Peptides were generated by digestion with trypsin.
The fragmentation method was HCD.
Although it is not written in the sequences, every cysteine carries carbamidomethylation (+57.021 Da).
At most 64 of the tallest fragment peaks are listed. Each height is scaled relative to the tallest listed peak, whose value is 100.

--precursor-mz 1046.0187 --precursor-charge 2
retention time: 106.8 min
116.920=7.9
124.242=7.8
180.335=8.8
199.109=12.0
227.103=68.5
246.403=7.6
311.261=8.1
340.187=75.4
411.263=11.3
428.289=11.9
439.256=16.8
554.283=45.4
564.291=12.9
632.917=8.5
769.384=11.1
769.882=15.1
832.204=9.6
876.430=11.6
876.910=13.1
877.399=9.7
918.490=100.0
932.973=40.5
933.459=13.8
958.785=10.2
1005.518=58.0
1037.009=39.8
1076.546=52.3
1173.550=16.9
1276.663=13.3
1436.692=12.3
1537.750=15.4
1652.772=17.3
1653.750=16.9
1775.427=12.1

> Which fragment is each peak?
y4 564.291 | y8 918.490 | y9 1005.518 | y10 1076.546 | y12 1276.663 | y13 1436.692 | y14 1537.750 | y14++ 769.384 | y15 1652.772 | y16++ 876.430 | y17++ 932.973 | b2 227.103 | b3 340.187 | b4 439.256 | b5 554.283 | b11 1173.550 | a2 199.109 | a4 411.263 | parent-H2O++ 1037.009 | y14++ iso1 769.882

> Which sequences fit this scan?
PEIVDTCSLASPASVCRTK, high